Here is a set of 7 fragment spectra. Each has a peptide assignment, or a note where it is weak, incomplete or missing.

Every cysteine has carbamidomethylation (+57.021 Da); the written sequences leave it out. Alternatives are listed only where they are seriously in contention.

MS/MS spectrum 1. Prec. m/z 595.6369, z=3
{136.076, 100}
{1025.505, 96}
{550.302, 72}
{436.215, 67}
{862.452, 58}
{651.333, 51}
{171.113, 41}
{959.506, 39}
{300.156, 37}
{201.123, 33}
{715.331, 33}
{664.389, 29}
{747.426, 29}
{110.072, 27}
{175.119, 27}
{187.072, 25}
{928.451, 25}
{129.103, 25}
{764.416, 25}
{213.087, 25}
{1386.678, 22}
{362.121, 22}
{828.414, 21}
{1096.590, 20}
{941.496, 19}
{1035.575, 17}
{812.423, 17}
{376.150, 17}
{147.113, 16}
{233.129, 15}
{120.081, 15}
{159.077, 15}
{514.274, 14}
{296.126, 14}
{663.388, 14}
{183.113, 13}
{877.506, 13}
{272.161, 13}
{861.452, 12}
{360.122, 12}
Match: LGEVTGESALIHM(ox)QQR
Certainty: high
Mods: oxidation on M13; Calculated monoisotopic mass: 1783.8887 Da; Error: +0.1 ppm; Explained intensity: 30%; Bonds covered: 7 of 15
Ion assignments:
{136.076, 100} (?)
{1025.505, 96} (?)
{550.302, 72} (?)
{436.215, 67} (?)
{862.452, 58} (?)
{651.333, 51} (y5-CH4SO)
{171.113, 41} (b2)
{959.506, 39} (?)
{300.156, 37} (b3)
{201.123, 33} (?)
{715.331, 33} (y5)
{664.389, 29} (?)
{747.426, 29} (?)
{110.072, 27} (Imm-H)
{175.119, 27} (y1)
{187.072, 25} (?)
{928.451, 25} (?)
{129.103, 25} (?)
{764.416, 25} (y6-CH4SO)
{213.087, 25} (?)
{1386.678, 22} (y12)
{362.121, 22} (?)
{828.414, 21} (y6)
{1096.590, 20} (?)
{941.496, 19} (y7)
{1035.575, 17} (y9-CH4SO)
{812.423, 17} (?)
{376.150, 17} (?)
{147.113, 16} (?)
{233.129, 15} (?)
{120.081, 15} (?)
{159.077, 15} (?)
{514.274, 14} (y4-CH4SO)
{296.126, 14} (?)
{663.388, 14} (?)
{183.113, 13} (?)
{877.506, 13} (y7-CH4SO)
{272.161, 13} (a3)
{861.452, 12} (?)
{360.122, 12} (?)

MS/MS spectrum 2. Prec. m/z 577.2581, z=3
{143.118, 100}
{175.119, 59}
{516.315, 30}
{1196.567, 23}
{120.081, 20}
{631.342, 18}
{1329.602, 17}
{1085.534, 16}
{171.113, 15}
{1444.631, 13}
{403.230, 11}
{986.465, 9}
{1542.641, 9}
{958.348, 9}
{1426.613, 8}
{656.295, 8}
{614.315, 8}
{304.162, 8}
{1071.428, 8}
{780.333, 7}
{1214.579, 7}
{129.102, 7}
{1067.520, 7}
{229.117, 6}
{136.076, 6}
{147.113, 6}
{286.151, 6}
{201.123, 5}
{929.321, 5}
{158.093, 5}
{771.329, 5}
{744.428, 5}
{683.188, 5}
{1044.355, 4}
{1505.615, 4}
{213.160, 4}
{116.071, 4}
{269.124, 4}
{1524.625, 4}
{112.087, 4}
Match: GLDDDEVGFLDLVER plus a calcium ion in place of two protons (+37.947 Da), site not determined
Certainty: high
Ion assignments:
{143.118, 100} (a2)
{175.119, 59} (y1)
{516.315, 30} (y4)
{1196.567, 23} (y10-H2O)
{120.081, 20} (Imm-F)
{631.342, 18} (y5)
{1329.602, 17} (y11)
{1085.534, 16} (?)
{171.113, 15} (b2)
{1444.631, 13} (y12)
{403.230, 11} (y3)
{986.465, 9} (?)
{1542.641, 9} (y13-NH3)
{958.348, 9} (?)
{1426.613, 8} (b13)
{656.295, 8} (y11-H2O^2)
{614.315, 8} (y5-NH3)
{304.162, 8} (y2)
{1071.428, 8} (?)
{780.333, 7} (y13^2)
{1214.579, 7} (y10)
{129.102, 7} (?)
{1067.520, 7} (?)
{229.117, 6} (internal LD)
{136.076, 6} (?)
{147.113, 6} (?)
{286.151, 6} (y2-H2O)
{201.123, 5} (internal LD-CO)
{929.321, 5} (?)
{158.093, 5} (y1-NH3)
{771.329, 5} (y13-H2O^2)
{744.428, 5} (y6)
{683.188, 5} (b6)
{1044.355, 4} (?)
{1505.615, 4} (?)
{213.160, 4} (internal LV)
{116.071, 4} (?)
{269.124, 4} (?)
{1524.625, 4} (?)
{112.087, 4} (Imm-R-NH3)

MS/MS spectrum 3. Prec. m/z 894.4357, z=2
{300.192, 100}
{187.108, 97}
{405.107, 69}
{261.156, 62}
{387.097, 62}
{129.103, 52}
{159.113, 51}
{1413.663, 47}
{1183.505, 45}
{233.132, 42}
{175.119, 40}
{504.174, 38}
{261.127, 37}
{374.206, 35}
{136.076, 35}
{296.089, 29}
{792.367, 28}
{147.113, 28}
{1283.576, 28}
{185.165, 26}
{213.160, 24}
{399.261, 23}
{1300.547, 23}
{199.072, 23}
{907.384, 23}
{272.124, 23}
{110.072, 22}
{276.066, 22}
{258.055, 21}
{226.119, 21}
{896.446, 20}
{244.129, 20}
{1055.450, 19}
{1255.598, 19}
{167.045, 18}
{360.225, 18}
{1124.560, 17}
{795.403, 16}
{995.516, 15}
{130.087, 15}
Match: M(ox)LISAMEVTGIEGTYR selected as M+1
Certainty: high
Mods: oxidation on M1; Calculated monoisotopic mass: 1785.8641 Da; Explained intensity: 23%; Bonds covered: 8 of 15; Taxon: Spodoptera frugiperda
Ion assignments:
{300.192, 100} (?)
{187.108, 97} (?)
{405.107, 69} (?)
{261.156, 62} (?)
{387.097, 62} (?)
{129.103, 52} (?)
{159.113, 51} (?)
{1413.663, 47} (y13)
{1183.505, 45} (?)
{233.132, 42} (a2)
{175.119, 40} (y1)
{504.174, 38} (?)
{261.127, 37} (b2)
{374.206, 35} (?)
{136.076, 35} (Imm-Y)
{296.089, 29} (?)
{792.367, 28} (b7)
{147.113, 28} (?)
{1283.576, 28} (?)
{185.165, 26} (?)
{213.160, 24} (?)
{399.261, 23} (?)
{1300.547, 23} (?)
{199.072, 23} (?)
{907.384, 23} (?)
{272.124, 23} (?)
{110.072, 22} (?)
{276.066, 22} (?)
{258.055, 21} (?)
{226.119, 21} (?)
{896.446, 20} (y8)
{244.129, 20} (?)
{1055.450, 19} (?)
{1255.598, 19} (y11)
{167.045, 18} (?)
{360.225, 18} (?)
{1124.560, 17} (y10)
{795.403, 16} (y7)
{995.516, 15} (y9)
{130.087, 15} (?)

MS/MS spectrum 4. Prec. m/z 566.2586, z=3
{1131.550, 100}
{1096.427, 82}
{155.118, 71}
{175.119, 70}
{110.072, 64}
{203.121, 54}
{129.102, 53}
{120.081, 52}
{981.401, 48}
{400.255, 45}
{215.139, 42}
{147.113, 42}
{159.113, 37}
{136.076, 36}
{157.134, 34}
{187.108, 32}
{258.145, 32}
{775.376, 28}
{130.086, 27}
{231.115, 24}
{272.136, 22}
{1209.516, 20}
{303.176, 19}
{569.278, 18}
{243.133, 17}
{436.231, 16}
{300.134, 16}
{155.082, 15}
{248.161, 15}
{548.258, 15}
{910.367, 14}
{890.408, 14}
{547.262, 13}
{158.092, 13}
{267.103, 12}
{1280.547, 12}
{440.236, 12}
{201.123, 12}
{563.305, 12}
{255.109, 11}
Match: VMSVAIDAD(-h2o)EDEHQR
Certainty: low
Not ruled out: VMSVAIDADED(-h2o)EHQR (low); VMSVAIDADE(-h2o)DEHQR (very low)
Localization is not certain.
Ion assignments under the best match:
{1131.550, 100} (?)
{1096.427, 82} (y9)
{155.118, 71} (?)
{175.119, 70} (y1)
{110.072, 64} (Imm-H)
{203.121, 54} (a2)
{129.102, 53} (?)
{120.081, 52} (?)
{981.401, 48} (y8)
{400.255, 45} (?)
{215.139, 42} (?)
{147.113, 42} (?)
{159.113, 37} (?)
{136.076, 36} (?)
{157.134, 34} (?)
{187.108, 32} (?)
{258.145, 32} (internal SVA)
{775.376, 28} (?)
{130.086, 27} (?)
{231.115, 24} (b2)
{272.136, 22} (?)
{1209.516, 20} (y10)
{303.176, 19} (y2)
{569.278, 18} (y4)
{243.133, 17} (?)
{436.231, 16} (?)
{300.134, 16} (b3-H2O)
{155.082, 15} (?)
{248.161, 15} (?)
{548.258, 15} (?)
{910.367, 14} (y7)
{890.408, 14} (?)
{547.262, 13} (?)
{158.092, 13} (y1-NH3)
{267.103, 12} (?)
{1280.547, 12} (y11)
{440.236, 12} (y3)
{201.123, 12} (?)
{563.305, 12} (?)
{255.109, 11} (?)

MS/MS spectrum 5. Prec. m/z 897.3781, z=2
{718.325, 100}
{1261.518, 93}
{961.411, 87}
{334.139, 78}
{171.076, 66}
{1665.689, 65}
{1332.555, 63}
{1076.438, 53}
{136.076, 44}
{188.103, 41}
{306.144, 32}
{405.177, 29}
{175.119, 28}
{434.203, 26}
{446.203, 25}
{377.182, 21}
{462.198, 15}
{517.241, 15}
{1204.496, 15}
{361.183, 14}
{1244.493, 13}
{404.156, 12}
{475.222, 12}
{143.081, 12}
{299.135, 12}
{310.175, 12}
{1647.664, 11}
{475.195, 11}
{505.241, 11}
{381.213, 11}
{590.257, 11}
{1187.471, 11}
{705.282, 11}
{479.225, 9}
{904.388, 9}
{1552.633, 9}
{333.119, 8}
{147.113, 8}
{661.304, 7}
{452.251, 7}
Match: GAP(ox)GYAGQDGADGWNGER
Certainty: high
Mods: oxidation on P3; Calculated monoisotopic mass: 1792.7401 Da; Error: +0.9 ppm; Explained intensity: 58%; Bonds covered: 11 of 17
Ion assignments:
{718.325, 100} (?)
{1261.518, 93} (y12)
{961.411, 87} (?)
{334.139, 78} (internal P(ox)GY)
{171.076, 66} (internal P(ox)G)
{1665.689, 65} (y16)
{1332.555, 63} (y13)
{1076.438, 53} (?)
{136.076, 44} (Imm-Y)
{188.103, 41} (?)
{306.144, 32} (?)
{405.177, 29} (internal AP(ox)GY)
{175.119, 28} (y1)
{434.203, 26} (a5)
{446.203, 25} (?)
{377.182, 21} (?)
{462.198, 15} (b5)
{517.241, 15} (?)
{1204.496, 15} (y11)
{361.183, 14} (y3)
{1244.493, 13} (y12-NH3)
{404.156, 12} (?)
{475.222, 12} (y4)
{143.081, 12} (internal P(ox)G-CO)
{299.135, 12} (b4)
{310.175, 12} (?)
{1647.664, 11} (y16-H2O)
{475.195, 11} (?)
{505.241, 11} (?)
{381.213, 11} (?)
{590.257, 11} (b7)
{1187.471, 11} (y11-NH3)
{705.282, 11} (?)
{479.225, 9} (?)
{904.388, 9} (y8)
{1552.633, 9} (y15)
{333.119, 8} (?)
{147.113, 8} (?)
{661.304, 7} (y5)
{452.251, 7} (?)

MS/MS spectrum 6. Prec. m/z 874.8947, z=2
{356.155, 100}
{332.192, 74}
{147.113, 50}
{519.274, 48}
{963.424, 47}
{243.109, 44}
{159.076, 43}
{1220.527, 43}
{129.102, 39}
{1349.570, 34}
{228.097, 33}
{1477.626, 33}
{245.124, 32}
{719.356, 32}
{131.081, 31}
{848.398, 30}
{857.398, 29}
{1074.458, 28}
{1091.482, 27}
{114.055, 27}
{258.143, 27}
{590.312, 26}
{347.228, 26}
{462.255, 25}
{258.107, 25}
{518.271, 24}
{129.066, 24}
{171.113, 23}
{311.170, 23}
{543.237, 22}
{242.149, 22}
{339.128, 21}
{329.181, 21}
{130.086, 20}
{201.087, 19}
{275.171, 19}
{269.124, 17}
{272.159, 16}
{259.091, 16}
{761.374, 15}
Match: SALGAEEQDEEQDTVK
Certainty: very high
Mods: none; Calculated monoisotopic mass: 1747.7748 Da; Error: +0.0 ppm; Explained intensity: 58%; Bonds covered: 13 of 15
Ion assignments:
{356.155, 100} (?)
{332.192, 74} (?)
{147.113, 50} (y1)
{519.274, 48} (?)
{963.424, 47} (y8)
{243.109, 44} (?)
{159.076, 43} (b2)
{1220.527, 43} (y10)
{129.102, 39} (y1-H2O)
{1349.570, 34} (y11)
{228.097, 33} (?)
{1477.626, 33} (y13)
{245.124, 32} (?)
{719.356, 32} (y6)
{131.081, 31} (a2)
{848.398, 30} (y7)
{857.398, 29} (?)
{1074.458, 28} (y9-NH3)
{1091.482, 27} (y9)
{114.055, 27} (?)
{258.143, 27} (?)
{590.312, 26} (y5)
{347.228, 26} (y3)
{462.255, 25} (y4)
{258.107, 25} (internal EQ)
{518.271, 24} (?)
{129.066, 24} (internal GA)
{171.113, 23} (internal LG)
{311.170, 23} (b4-H2O)
{543.237, 22} (?)
{242.149, 22} (internal ALG)
{339.128, 21} (?)
{329.181, 21} (b4)
{130.086, 20} (y1-NH3)
{201.087, 19} (internal AE)
{275.171, 19} (?)
{269.124, 17} (?)
{272.159, 16} (b3)
{259.091, 16} (internal EE)
{761.374, 15} (?)

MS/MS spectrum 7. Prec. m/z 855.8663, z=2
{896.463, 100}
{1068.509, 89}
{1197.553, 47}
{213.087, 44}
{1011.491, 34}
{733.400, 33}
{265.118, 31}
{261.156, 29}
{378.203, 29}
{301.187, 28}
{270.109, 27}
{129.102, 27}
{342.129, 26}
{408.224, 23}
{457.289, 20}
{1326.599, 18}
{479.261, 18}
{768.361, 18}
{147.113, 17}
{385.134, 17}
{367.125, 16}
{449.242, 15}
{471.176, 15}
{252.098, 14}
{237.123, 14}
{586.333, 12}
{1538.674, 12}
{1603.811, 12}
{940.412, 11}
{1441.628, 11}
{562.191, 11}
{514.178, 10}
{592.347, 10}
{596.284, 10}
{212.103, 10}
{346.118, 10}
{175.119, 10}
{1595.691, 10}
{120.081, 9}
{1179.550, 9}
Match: DGPDEEGN(deam)YFERPGK
Certainty: very high
Mods: deamidation on N8; Calculated monoisotopic mass: 1709.7169 Da; Error: +0.7 ppm; Explained intensity: 72%; Bonds covered: 13 of 14; Taxon: Spodoptera frugiperda
Ion assignments:
{896.463, 100} (y7)
{1068.509, 89} (y9)
{1197.553, 47} (y10)
{213.087, 44} (internal PD)
{1011.491, 34} (y8)
{733.400, 33} (y6)
{265.118, 31} (?)
{261.156, 29} (?)
{378.203, 29} (?)
{301.187, 28} (y3)
{270.109, 27} (b3)
{129.102, 27} (y1-H2O)
{342.129, 26} (internal PDE)
{408.224, 23} (?)
{457.289, 20} (y4)
{1326.599, 18} (y11)
{479.261, 18} (?)
{768.361, 18} (?)
{147.113, 17} (y1)
{385.134, 17} (b4)
{367.125, 16} (b4-H2O)
{449.242, 15} (?)
{471.176, 15} (internal PDEE)
{252.098, 14} (b3-H2O)
{237.123, 14} (?)
{586.333, 12} (y5)
{1538.674, 12} (y13)
{1603.811, 12} (?)
{940.412, 11} (?)
{1441.628, 11} (y12)
{562.191, 11} (?)
{514.178, 10} (b5)
{592.347, 10} (?)
{596.284, 10} (internal YFER)
{212.103, 10} (?)
{346.118, 10} (?)
{175.119, 10} (?)
{1595.691, 10} (y14)
{120.081, 9} (Imm-F)
{1179.550, 9} (y10-H2O)

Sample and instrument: The study's record names Spodoptera frugiperda and Trichoplusia ni. Proteins were cut into peptides with trypsin. The peak lists were processed by MaxQuant, which moves fragments of known charge to their 1+ m/z.